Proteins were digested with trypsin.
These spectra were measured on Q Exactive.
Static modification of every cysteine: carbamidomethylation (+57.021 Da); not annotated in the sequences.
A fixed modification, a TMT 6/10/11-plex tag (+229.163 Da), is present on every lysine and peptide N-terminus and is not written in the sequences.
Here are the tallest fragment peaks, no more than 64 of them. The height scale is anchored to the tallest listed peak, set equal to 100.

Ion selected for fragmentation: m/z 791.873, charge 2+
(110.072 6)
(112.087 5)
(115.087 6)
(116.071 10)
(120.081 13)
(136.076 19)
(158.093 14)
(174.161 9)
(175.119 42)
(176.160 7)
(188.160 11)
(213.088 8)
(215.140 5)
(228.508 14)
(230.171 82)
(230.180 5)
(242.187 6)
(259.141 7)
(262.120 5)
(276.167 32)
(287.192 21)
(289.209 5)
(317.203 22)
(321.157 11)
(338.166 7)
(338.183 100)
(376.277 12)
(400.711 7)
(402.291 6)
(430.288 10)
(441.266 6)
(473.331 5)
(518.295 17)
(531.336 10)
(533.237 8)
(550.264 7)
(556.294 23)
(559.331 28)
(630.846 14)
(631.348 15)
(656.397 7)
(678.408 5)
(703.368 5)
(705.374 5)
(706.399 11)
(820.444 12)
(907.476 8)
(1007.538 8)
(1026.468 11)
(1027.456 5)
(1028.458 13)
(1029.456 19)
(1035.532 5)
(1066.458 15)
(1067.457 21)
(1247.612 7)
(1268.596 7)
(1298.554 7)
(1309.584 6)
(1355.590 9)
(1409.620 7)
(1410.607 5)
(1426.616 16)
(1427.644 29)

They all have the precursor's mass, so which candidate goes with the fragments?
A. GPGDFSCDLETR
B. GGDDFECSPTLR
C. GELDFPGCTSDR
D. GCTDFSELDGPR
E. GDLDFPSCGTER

Answer: A
b and y ions matched to peaks: 8 for A, 2 for B, 2 for C, 2 for D and 2 for E.

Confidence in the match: 0.99
Matched peaks:
* 112.087 = immonium R-NH3
* 120.081 = immonium F
* 158.093 = y1-NH3
* 175.119 = y1
* 230.171 = cleaved tag
* 259.141 = y2-NH3
* 276.167 = y2
* 287.192 = b1
* 441.266 = b3
* 518.295 = y4
* 556.294 = b4
* 703.368 = b5
* 1027.456 = y8